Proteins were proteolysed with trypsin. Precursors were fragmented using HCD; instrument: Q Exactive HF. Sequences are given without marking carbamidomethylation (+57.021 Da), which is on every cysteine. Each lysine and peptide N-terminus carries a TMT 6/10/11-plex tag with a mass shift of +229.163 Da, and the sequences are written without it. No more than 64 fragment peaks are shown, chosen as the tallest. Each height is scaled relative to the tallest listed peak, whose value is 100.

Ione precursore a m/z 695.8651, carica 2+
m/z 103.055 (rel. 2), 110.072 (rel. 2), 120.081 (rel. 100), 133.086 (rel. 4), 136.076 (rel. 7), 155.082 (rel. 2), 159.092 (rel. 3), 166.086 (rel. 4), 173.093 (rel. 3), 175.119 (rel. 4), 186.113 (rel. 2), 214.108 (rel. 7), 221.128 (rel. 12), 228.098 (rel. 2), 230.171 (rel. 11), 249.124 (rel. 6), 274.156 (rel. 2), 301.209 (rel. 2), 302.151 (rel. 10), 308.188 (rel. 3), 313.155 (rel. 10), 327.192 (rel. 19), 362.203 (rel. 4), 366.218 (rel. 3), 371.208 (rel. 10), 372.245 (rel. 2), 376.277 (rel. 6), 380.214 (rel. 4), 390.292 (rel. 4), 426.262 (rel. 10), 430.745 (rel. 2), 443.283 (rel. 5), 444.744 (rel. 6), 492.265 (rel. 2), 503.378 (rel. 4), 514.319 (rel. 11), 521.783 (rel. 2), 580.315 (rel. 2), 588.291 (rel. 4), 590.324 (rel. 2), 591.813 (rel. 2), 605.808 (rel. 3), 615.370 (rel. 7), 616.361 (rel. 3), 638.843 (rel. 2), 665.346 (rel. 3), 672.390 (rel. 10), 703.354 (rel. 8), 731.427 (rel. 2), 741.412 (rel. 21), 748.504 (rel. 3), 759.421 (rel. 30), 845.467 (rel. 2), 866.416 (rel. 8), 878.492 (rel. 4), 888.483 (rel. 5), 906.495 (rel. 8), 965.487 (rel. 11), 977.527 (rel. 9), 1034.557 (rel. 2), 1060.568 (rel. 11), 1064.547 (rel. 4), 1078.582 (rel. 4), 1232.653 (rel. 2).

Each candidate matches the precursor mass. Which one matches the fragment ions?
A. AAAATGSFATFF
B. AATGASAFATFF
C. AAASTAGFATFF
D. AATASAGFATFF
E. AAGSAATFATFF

AAAATGSFATFF, option A.

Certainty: confident
Marked peaks: 120.081 is Imm-F, 155.082 is internal AT-H2O, 166.086 is y1, 173.093 is internal AT, 221.128 is internal TF-CO, 230.171 is tag ion, 249.124 is internal TF, 301.209 is b1, 313.155 is y2, 372.245 is b2, 443.283 is b3, 514.319 is b4, 615.370 is b5, 672.390 is b6, 731.427 is a7, 741.412 is b7-H2O, 759.421 is b7, 878.492 is a8, 888.483 is b8-H2O, 906.495 is b8, 977.527 is b9, 1060.568 is b10-H2O, 1078.582 is b10